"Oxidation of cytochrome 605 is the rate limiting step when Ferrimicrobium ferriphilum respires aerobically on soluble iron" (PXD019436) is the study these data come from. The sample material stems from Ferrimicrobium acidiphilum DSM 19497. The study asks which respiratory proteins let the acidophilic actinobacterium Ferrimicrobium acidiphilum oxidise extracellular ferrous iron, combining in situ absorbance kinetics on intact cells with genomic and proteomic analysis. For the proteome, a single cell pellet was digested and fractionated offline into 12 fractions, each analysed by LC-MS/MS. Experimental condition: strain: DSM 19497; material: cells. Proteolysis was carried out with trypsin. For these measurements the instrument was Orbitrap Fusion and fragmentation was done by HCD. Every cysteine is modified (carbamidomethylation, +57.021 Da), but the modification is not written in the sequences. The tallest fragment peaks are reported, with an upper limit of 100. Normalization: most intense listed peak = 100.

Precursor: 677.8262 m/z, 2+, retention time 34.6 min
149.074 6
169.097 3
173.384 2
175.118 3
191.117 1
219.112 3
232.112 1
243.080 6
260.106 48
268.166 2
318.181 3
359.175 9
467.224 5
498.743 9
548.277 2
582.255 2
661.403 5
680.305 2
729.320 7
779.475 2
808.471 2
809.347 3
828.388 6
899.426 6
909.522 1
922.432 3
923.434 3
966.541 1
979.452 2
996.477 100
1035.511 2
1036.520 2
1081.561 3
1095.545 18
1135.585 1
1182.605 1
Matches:
* MQVPAVFDYER [99%]
Elemental formula: C61H91N15O18S | Theoretical neutral mass: 1353.6387 Da | Explained intensity: 83% | Bond coverage: 8 of 10 | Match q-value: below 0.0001 | Source protein: Carbon monoxide dehydrogenase medium chain (cutM2, A0A0D8FV11) | Residues: 1-11 | Neutral mass: 1353.638 Da | Order not shown by the fragments: M1-Q2, Y9-E10
Explained peaks:
m/z 175.118: y1
m/z 467.224: y3
m/z 582.255: y4
m/z 729.320: y5
m/z 828.388: y6
m/z 899.426: y7
m/z 996.477: y8
m/z 498.743: y8^2
m/z 1095.545: y9
m/z 548.277: y9^2
m/z 260.106: b2
m/z 359.175: b3
m/z 979.452: y8-17
m/z 243.080: b2-17
m/z 232.112: a2
m/z 169.097: PA internal
m/z 268.166: VPA internal
Probably mixed in: AFVLIESEMASR (2+), giving b2 219.112, b3 318.181, y6 680.305, y7 809.347, y8 922.432, y9 1035.511